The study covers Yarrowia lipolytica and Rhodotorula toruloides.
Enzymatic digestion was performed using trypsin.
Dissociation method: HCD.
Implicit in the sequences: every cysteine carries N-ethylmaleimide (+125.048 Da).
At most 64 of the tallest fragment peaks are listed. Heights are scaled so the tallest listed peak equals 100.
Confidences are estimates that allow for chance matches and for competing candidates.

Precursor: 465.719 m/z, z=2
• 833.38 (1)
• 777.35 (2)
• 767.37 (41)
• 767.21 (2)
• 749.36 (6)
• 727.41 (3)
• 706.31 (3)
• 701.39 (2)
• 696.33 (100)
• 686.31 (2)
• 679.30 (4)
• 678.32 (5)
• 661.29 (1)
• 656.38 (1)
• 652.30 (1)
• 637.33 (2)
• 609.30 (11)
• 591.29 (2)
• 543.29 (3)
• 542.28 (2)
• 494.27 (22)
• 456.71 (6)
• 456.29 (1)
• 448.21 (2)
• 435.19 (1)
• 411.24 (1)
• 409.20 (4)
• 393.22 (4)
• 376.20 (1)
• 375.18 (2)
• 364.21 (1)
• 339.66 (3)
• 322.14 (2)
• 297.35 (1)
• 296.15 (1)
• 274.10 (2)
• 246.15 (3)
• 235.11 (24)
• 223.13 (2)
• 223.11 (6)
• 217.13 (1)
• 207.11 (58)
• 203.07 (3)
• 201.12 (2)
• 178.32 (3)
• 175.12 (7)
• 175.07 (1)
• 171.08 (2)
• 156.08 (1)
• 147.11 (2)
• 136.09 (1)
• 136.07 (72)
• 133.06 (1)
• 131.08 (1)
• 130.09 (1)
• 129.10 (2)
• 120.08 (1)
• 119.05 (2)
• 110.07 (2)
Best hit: YASDTFAR (99%)
Molecular formula: C41H59N11O14; Share of listed intensity explained: 85%; Cleavages seen: 7 of 7; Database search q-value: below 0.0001; Neutral mass: 929.423 Da; Peptide ends: one end was not made by the enzyme; Order taken from the database: none
Peak labels: 120.08 [immonium F]; 136.07 [immonium Y]; 175.07 [internal-SD-CO]; 175.12 [y1]; 203.07 [internal-SD]; 207.11 [a2]; 235.11 [b2]; 246.15 [y2]; 274.10 [internal-ASD]; 296.15 [y5-H2O^2+]; 322.14 [b3]; 339.66 [y6-H2O^2+]; 375.18 [y7-H2O^2+]; 376.20 [y3-NH3]; 393.22 [y3]; 435.19 [internal-DTFA]; 456.71 [precursor-H2O^2+]; 494.27 [y4]; 591.29 [y5-H2O]; 609.30 [y5]; 678.32 [y6-H2O]; 679.30 [y6-NH3]; 696.33 [y6]; 749.36 [y7-H2O]; 767.37 [y7]